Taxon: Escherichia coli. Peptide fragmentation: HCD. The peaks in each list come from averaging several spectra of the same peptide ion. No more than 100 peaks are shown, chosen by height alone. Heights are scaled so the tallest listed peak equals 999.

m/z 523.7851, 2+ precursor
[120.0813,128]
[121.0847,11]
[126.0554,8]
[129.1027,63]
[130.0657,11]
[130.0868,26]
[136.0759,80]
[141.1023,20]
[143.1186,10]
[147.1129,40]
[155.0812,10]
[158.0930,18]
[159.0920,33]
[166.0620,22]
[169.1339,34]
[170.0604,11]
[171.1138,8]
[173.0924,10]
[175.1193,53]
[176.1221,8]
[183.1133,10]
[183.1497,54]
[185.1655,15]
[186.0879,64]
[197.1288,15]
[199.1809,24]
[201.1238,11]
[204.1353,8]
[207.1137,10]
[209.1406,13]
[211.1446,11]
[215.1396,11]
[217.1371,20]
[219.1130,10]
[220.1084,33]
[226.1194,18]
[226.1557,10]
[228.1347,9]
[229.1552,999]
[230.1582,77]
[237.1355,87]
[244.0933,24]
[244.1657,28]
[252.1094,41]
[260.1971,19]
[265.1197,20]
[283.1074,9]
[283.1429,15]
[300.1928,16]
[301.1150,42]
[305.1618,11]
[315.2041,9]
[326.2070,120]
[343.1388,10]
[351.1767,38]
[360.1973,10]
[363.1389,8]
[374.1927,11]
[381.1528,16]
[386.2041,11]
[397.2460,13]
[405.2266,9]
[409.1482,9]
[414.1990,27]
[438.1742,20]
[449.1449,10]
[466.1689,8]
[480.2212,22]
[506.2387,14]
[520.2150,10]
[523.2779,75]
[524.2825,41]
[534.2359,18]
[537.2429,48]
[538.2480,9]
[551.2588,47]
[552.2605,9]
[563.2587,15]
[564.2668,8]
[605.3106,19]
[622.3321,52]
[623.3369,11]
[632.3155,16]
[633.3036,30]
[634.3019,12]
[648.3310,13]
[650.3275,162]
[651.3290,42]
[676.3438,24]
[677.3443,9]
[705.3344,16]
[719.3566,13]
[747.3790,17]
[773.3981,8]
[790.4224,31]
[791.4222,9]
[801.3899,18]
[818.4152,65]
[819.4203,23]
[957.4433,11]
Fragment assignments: y2 +PI (229.1552) | y3 +A (300.1928) | y4 +P (397.2460) | b2 +VH (237.1355) | b3 +N (351.1767) | b4 +E (480.2212) | b5 +G (537.2429) | b6 +L (650.3275) | b7 +P (747.3790) | b7^2 (374.1927) | b8 +A (818.4152) | y2-H2O (211.1446) | b5-NH3 (520.2150) | b6-H2O (632.3155) | b6-NH3 (633.3036) | b8-NH3 (801.3899) | a2 (209.1406) | a6 (622.3321) | a8 (790.4224) | internal GL-CO (143.1186) | internal GL (171.1138) | internal NE (244.0933) | internal HN (252.1094) | internal NEG-H2O (283.1074) | internal NEG (301.1150) | internal HNE-H2O (363.1389) | internal HNE (381.1528) | internal NEGL (414.1990) | internal HNEG (438.1742) | y2+i (230.1582) | b5+i (538.2480) | a6+i (623.3369) | b6-NH3+i (634.3019) | b6+i (651.3290) | a8+i (791.4222) | b8+i (819.4203)
Best hit: VHNEGLPAPI
Estimated probability: 99%
Formula: C47H75N13O14
Share of listed intensity explained: 57%
Cleavages seen: 7 of 9
Order not shown by the fragments: V1-H2, P9-I10